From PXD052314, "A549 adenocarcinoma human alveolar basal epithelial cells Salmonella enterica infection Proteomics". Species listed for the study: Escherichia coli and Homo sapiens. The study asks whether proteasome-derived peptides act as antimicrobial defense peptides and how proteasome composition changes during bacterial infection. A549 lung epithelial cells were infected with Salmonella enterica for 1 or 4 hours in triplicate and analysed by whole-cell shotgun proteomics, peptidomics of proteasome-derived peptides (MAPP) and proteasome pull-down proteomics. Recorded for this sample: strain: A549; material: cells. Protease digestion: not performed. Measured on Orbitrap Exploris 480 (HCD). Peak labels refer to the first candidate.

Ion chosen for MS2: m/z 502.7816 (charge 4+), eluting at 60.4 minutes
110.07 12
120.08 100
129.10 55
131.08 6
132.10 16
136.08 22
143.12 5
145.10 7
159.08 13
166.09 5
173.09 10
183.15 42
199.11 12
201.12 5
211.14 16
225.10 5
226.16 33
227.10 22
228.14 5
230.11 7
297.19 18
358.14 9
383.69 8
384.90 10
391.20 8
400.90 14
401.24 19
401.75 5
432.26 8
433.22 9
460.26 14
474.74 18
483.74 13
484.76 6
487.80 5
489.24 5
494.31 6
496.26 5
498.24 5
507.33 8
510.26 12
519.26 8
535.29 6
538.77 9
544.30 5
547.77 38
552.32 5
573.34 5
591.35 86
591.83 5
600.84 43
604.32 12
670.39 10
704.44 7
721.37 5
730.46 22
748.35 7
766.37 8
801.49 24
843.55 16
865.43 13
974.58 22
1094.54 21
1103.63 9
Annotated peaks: 132.10 (y1 +I), 591.35 (y5), 801.49 (y7 +PL), 766.37 (b8), 383.69 (b8++), 865.43 (b9 +V), 433.22 (b9++), 483.74 (b10++ +T), 519.26 (b11++ +A), 1094.54 (b12 +G), 547.77 (b12++), 604.32 (b13++ +L), 748.35 (b8-H2O), 474.74 (b10-H2O++), 510.26 (b11-H2O++), 538.77 (b12-H2O++), 230.11 (int(TAG)), 297.19 (int(PKA)), 460.26 (int(PKAY)), 507.33 (int(PLPKA)), 670.39 (int(PLPKAY)), 110.07 (immonium H), 136.08 (immonium Y)
Leading candidate: KMHGGGPTVTAGLPLPKAYI 0.99
Modifications: none
Calculated monoisotopic mass: 2007.0976 Da
Backbone bonds with an ion: 8 of 19
Species: Homo sapiens
Measured neutral mass: 2007.097 Da